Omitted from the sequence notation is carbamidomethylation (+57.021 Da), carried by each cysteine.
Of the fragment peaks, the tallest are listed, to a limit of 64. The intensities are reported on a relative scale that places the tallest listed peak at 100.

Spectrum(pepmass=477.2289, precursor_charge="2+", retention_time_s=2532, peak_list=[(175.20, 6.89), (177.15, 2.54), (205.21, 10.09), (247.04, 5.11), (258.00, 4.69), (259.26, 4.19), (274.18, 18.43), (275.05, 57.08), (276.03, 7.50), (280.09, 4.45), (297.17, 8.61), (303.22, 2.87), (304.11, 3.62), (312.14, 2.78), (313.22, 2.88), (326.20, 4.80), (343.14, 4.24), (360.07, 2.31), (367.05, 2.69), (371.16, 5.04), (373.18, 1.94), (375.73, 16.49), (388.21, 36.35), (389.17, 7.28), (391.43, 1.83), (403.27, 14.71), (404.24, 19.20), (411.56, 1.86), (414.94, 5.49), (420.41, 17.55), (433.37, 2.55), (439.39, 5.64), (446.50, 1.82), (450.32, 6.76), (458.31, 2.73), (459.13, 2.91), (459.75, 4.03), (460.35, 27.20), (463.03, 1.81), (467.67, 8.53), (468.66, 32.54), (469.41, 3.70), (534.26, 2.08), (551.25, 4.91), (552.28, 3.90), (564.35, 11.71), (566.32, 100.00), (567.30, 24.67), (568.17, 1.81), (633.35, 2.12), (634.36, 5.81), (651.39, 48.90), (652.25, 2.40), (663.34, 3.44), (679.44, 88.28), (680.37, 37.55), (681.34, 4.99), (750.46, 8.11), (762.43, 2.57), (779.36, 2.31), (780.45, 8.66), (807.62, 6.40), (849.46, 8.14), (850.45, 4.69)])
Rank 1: NCIYEVR (prob. 0.99)
Mods: only the fixed ones | Mass error: -0.4 ppm | Explained intensity: 57% | Backbone bonds with an ion: 6 of 6 | Species: Thermaerobacillus caldiproteolyticus | Precursor neutral mass: 952.443 Da | Order not fixed by the main ion series: none
Assignments: 175.20 y1+, 247.04 a2+, 258.00 b2-NH3+, 274.18 y2+, 275.05 b2+, 371.16 b3-NH3+, 388.21 b3+, 389.17 b3+ iso1, 403.27 y3+, 420.41 y6++, 468.66 p-H2O++, 534.26 b4-NH3+, 551.25 b4+, 566.32 y4+, 567.30 y4+ iso1, 663.34 b5-NH3+, 679.44 y5+, 762.43 b6-NH3+, 779.36 b6+

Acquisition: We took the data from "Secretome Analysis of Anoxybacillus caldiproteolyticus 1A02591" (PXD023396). The sample is from Thermaerobacillus caldiproteolyticus. Sample details: strain: 1A02591; material: culture supernatant (secretome); medium: casein medium (0.3% casein, 0.2% yeast extract, artificial seawater, pH 7.5); time: 12 h growth at 55°C; extract: TCA/acetone precipitated proteins, trypsin digest; genome: JAEILW000000000. Digested with trypsin. Acquisition details: instrument LTQ Orbitrap Elite, fragmentation CID. Expect fragment mass errors of up to 0.5 m/z.